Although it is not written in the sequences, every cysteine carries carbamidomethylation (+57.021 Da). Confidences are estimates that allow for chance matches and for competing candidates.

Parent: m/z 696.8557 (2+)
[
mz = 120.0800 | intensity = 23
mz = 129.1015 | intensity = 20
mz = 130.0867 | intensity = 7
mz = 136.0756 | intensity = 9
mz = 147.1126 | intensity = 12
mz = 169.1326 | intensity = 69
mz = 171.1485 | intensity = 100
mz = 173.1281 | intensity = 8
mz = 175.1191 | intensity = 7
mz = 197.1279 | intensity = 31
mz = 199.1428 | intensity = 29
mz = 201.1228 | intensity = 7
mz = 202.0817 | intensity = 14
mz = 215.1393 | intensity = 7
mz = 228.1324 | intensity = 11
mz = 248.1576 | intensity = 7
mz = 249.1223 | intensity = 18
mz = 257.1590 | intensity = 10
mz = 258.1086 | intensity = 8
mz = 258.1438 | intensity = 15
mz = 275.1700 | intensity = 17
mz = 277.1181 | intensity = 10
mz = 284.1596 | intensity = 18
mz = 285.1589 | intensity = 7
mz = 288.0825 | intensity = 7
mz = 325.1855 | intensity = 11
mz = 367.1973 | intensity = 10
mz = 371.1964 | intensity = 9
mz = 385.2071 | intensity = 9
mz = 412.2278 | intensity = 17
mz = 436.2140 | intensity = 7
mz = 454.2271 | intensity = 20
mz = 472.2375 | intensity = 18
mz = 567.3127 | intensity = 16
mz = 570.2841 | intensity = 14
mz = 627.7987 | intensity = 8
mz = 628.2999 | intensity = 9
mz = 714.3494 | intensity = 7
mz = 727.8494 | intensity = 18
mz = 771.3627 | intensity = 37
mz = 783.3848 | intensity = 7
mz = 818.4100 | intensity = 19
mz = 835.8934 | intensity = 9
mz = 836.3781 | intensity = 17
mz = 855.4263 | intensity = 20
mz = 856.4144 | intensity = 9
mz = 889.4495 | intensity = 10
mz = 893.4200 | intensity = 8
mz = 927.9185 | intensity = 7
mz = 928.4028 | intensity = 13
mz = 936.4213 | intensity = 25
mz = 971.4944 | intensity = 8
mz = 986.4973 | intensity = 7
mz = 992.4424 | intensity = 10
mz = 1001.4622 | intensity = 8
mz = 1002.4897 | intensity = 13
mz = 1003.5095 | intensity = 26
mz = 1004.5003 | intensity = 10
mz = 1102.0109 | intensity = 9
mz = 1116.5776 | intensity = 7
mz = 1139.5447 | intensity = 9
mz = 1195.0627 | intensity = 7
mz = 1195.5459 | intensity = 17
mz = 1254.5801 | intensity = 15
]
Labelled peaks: 147.1126 (y1 +K); 248.1576 (y2 +T); 818.4100 (y7); 889.4495 (y8 +A); 1003.5095 (y9 +N); 1116.5776 (y10 +L); 277.1181 (b2 +EF); 129.1015 (y1-18); 130.0867 (y1-17); 986.4973 (y9-17); 249.1223 (a2); 120.0800 (F immonium)
Ranking:
* EFLNAEDVNLTK 99%
PTMs: none
Molecular formula: C61H97N15O22
Precursor mass error: +2.6 ppm
Explained intensity: 17%

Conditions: The sample originates from Caenorhabditis elegans. Recorded for this sample: material: embryos; treatment: heat stress (26 °C); extract: GFP-Trap immunoprecipitation. The protein sample was treated with trypsin for digestion. The instrument was Orbitrap Exploris 480, and the fragmentation method was HCD.